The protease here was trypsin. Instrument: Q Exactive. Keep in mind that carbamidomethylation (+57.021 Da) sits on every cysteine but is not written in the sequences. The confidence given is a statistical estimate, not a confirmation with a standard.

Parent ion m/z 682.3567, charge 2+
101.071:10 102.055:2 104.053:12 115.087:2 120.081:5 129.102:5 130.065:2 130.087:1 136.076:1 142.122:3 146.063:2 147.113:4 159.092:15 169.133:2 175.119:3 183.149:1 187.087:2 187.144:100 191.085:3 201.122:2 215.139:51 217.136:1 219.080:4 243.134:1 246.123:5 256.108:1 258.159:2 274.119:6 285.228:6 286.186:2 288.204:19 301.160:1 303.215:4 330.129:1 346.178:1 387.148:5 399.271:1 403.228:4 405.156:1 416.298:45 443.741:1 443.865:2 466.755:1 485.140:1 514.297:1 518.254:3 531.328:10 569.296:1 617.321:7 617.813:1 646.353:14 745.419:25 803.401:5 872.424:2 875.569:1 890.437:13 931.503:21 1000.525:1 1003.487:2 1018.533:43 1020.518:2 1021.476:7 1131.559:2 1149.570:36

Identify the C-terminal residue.
K, that is, lysine.

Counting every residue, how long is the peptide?
11 amino acid residues.

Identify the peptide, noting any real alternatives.
TLMSWVDDIRK
Estimated confidence: near certain, 99%

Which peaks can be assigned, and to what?
* 187.144 = a2
* 215.139 = b2
* 416.298 = y3
* 1018.533 = y8
* 1149.570 = y9
* 745.419 = y6
* 931.503 = y7
* 159.092 = W immonium
* 646.353 = y5
* 104.053 = M immonium
* 531.328 = y4
* 274.119 = int. SW
* 129.102 = y1-H2O
* 387.148 = int. MSW-H2O
* 246.123 = int. SW-CO
* 303.215 = y2
* 219.080 = int. MS
* 147.113 = y1
* 191.085 = int. MS-CO
* 1131.559 = y9-H2O
* 286.186 = y2-NH3
* 405.156 = int. MSW
* 1000.525 = y8-H2O
* 346.178 = b3
* 330.129 = int. VDD
* 399.271 = y3-NH3
* 130.087 = y1-NH3
* 256.108 = int. SW-H2O
* 514.297 = y4-NH3

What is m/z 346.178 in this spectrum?
Peak m/z 346.178 -> b3: the first 3 residues (TLM), charge 1+.

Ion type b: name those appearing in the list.
b2 and b3.

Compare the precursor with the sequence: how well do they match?
Theoretical m/z = 682.3556, thus error = +1.7 ppm.